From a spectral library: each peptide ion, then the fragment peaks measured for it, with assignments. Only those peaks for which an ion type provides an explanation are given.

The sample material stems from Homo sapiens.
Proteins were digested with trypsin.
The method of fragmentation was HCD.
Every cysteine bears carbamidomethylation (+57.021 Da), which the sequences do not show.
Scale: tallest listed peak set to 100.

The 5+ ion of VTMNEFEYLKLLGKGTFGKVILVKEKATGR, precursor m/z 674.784
173.128 100 a2
183.113 18 b2-H2O
201.123 79 b2
375.133 23 int. MNE
404.224 26 y4
532.320 26 y5
557.853 16 y10 2+
630.381 23 y18 3+
661.362 46 y6
705.770 23 y20 3+
789.451 67 y7
840.517 28 y23 3+
852.513 41 y16 2+
883.529 30 y24 3+
888.524 21 y8
945.068 35 y18 2+
1001.608 36 y9
1013.589 37 y27 3+
1013.919 78 y27 3+ iso1
1114.690 17 y10
Confidence: 99%